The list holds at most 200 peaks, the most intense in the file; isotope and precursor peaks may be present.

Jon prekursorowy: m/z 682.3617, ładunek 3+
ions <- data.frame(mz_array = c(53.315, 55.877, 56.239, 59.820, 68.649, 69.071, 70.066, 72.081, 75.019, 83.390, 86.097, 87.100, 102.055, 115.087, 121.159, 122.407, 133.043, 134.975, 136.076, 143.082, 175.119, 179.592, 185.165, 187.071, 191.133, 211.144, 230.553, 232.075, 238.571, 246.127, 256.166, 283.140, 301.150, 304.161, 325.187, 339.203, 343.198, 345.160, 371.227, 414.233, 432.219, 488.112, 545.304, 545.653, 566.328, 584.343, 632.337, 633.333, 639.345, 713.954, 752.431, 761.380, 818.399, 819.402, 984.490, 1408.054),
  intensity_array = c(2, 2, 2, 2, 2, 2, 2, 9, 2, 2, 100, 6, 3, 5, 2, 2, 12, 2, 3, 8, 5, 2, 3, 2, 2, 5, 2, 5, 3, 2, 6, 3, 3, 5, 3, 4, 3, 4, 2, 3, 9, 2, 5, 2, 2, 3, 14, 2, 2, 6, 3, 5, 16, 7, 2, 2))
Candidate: AALSAGLSVIAC(+57.02)IGESLQER (99%)
Mods: carbamidomethylation on C12; Theoretical neutral mass: 2044.0623 Da; Mass error: +0.5 ppm; Explained intensity: 77%; Bond coverage: 12 of 19; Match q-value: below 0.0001; Protein match: Triosephosphate isomerase (CNAG_02035, J9VT31); Residues: 114-133; Species: Cryptococcus neoformans; Neutral mass: 2044.063 Da; Order not shown by the fragments: G6-L7, S8-I13
Interpreted peaks: 86.097 imm L/I, 818.399 y7, 632.337 y5, 133.043 imm C(cam), 432.219 y3, 72.081 imm V, 143.082 b2, 819.402 y7 isotope, 256.166 b3, 87.100 imm L/I isotope, 545.304 y4, 304.161 y2, 232.075 internal AC(+57.02), 115.087 a2, 761.380 y6, 175.119 y1, 345.160 internal IAC(+57.02), 584.343 b7, 102.055 imm E, 752.431 b9-H2O, 343.198 b4, 414.233 b5, 325.187 b4-H2O, 566.328 b7-H2O, 371.227 internal SVIA, 187.071 internal GE

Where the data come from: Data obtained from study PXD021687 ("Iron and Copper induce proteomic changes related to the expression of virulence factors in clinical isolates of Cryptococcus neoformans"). organism=Cryptococcus neoformans VNI. Sample conditions: strain: clinical isolate 2807 (VNI); material: cytoplasmic protein extract of yeast cells; medium: minimal medium. Proteolysis: trypsin. Acquisition was done on Q Exactive HF.